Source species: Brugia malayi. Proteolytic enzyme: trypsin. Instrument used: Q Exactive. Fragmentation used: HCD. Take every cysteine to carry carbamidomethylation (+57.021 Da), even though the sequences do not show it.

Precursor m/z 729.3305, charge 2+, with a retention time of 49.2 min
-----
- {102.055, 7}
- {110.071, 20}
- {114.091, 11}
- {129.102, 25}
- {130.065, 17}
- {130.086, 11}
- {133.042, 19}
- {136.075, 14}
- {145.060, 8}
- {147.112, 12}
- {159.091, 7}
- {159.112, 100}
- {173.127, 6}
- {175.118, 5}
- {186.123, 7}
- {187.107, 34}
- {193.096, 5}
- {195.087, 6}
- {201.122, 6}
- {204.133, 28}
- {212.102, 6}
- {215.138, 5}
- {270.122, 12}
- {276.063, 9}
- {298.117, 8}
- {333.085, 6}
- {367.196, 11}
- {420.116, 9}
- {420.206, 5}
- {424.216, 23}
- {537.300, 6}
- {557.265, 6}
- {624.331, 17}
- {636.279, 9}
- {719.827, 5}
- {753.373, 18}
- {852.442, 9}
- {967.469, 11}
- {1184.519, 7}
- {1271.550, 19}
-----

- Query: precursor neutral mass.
  With 1.00728 as the proton mass, (m/z − 1.00728) × 2 = 1456.646 Da.

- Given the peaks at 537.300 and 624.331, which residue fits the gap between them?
  Taking the difference yields 87.031, in agreement with serine (S), residue mass 87.032.

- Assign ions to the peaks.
  * 147.112 = y1
* 204.133 = y2
* 367.196 = y3
* 424.216 = y4
* 537.300 = y5
* 624.331 = y6
* 753.373 = y7
* 852.442 = y8
* 967.469 = y9
* 1184.519 = y11
* 1271.550 = y12
* 636.279 = y12(2+)
* 187.107 = b2
* 129.102 = y1-18
* 130.086 = y1-17
* 186.123 = y2-18
* 159.112 = a2
* 145.060 = int(SG)
* 173.127 = int(SL-28)
* 201.122 = int(SL)
* 276.063 = int(CD)
* 333.085 = int(GCD)
* 420.116 = int(SGCD)
* 102.055 = immonium E
* 133.042 = immonium C(cam)
* 136.075 = immonium Y

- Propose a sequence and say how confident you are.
  SVSGCDVESLGYGK (high)